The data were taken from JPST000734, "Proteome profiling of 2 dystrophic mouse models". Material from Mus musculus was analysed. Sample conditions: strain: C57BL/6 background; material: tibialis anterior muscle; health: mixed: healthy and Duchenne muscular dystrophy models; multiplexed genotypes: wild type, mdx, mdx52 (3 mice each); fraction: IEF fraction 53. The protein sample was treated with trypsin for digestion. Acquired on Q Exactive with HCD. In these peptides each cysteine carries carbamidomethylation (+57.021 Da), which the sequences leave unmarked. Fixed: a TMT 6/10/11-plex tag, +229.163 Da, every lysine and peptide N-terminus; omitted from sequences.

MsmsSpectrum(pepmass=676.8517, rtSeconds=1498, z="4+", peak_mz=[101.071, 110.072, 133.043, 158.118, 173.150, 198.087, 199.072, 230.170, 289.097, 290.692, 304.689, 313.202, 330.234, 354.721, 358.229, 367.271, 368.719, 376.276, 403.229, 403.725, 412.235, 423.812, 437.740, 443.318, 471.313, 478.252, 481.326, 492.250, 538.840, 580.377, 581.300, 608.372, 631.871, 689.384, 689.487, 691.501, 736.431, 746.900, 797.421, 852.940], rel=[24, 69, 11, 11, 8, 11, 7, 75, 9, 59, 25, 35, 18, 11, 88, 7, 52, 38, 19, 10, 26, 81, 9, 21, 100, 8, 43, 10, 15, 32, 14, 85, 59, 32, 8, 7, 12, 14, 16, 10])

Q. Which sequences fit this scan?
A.
#1 QLHQSCQTDDGEDDLKK - confident

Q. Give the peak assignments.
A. imm Q 101.071, imm H 110.072, imm C(cam) 133.043, whole tag 230.170, int(CQ) 289.097, b3^2 304.689, a1 330.234, b1 358.229, y2^2 367.271, b4^2 368.719, y1 376.276, b5-H2O^2 403.229, b5-NH3^2 403.725, b5^2 412.235, y3^2 423.812, a2 443.318, b2 471.313, y4^2 481.326, b6^2 492.250, y5^2 538.840, a3 580.377, b3 608.372, y7^2 631.871, y8^2 689.384, b4 736.431, y9^2 746.900, y10^2 797.421, y11-NH3^2 852.940

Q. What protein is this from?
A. COP9 signalosome complex subunit 2 (Cops2, P61202), residues 174 to 190.

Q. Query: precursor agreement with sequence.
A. The m/z calculates to 676.8508, so the error is +1.3 ppm.